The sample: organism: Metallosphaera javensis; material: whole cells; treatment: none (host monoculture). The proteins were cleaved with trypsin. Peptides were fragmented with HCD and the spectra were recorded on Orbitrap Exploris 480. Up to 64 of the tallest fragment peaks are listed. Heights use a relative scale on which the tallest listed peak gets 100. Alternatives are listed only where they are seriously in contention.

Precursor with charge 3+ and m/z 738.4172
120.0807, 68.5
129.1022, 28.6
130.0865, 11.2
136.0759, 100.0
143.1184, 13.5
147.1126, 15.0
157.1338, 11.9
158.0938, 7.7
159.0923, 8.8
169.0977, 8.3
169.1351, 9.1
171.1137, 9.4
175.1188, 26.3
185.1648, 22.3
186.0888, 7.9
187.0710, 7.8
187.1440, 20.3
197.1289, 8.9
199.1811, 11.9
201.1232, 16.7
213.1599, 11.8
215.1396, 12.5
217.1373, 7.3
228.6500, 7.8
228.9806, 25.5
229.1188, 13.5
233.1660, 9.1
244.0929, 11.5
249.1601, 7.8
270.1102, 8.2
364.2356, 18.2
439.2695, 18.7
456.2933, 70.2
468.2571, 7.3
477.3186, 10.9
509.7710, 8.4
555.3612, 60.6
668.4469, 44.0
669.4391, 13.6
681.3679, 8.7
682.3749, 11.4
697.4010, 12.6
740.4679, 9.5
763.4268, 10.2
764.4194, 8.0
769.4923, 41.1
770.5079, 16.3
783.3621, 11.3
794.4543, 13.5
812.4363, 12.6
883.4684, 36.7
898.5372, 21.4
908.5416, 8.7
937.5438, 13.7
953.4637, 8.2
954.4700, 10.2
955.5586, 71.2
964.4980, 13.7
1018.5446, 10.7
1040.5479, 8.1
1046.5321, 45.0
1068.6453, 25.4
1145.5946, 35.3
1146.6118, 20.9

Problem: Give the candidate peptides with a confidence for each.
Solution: LLHLGYN[Deamidated]AYVLGETIVPAIR
P(correct): 99%

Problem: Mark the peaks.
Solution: 136.0759 imm. Y; 955.5586 y9; 456.2933 y4; 555.3612 y5; 1046.5321 b9; 668.4469 y6; 769.4923 y7; 883.4684 b8; 1145.5946 b10; 175.1188 y1; 1068.6453 y10; 185.1648 int(VL-CO); 898.5372 y8; 187.1440 int(TI-CO); 439.2695 y4-NH3; 364.2356 b3; 937.5438 y9-H2O; 143.1184 int(LG-CO); 697.4010 b6; 812.4363 b7; 215.1396 int(TI); 199.1811 a2; 213.1599 int(VL); 477.3186 b4; 171.1137 int(LG); 169.1351 int(VP-CO); 197.1289 int(VP); 169.0977 int(PA); 228.6500 y4²⁺; 187.0710 int(N[Deamidated]A); 158.0938 y1-NH3

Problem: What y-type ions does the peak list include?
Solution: y1, y4, y5, y6, y7, y8, y9 and y10.